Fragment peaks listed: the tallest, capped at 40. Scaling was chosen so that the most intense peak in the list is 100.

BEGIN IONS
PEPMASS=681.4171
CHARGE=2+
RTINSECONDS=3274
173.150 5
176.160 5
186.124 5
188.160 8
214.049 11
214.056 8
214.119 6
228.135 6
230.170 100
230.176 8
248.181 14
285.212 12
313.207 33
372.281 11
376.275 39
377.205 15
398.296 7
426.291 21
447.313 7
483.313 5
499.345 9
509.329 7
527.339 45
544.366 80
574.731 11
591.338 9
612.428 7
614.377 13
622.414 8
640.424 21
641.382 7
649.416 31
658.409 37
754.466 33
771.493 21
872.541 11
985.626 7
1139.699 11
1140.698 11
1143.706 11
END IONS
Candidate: [TMT6plex]-M[Oxidation]LTINPAK[TMT6plex]
Match probability: 99%
Elemental formula: C55[13C]8H110N12[15N]2O16S
Monoisotopic mass: 1360.8154 Da
Precursor error: +3.1 ppm
Intensity explained: 68%
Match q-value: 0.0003
Precursor neutral mass: 1360.820 Da
Order not shown by the fragments: none
Interpreted peaks: 228.135 internal IN, 230.170 tag ion, 376.275 y1, 377.205 b1, 426.291 b2-CH4SO, 447.313 y2, 527.339 y3-NH3, 544.366 y3, 591.338 b3, 640.424 b4-CH4SO, 641.382 y4-NH3, 649.416 parent-CH4SO++, 658.409 y4, 754.466 y5-NH3, 771.493 y5, 872.541 y6, 985.626 y7

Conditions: Derived from Mus musculus. Recorded for this sample: run type: fraction series; material: hippocampus; time: 12 months of age; extract: RIPA-insoluble fraction (8 M urea, 2% SDS); tmt mix: wild type and N40K transgenic; fraction: 34. The sample was digested using trypsin. Spectra were acquired by HCD fragmentation; the instrument was Q Exactive HF.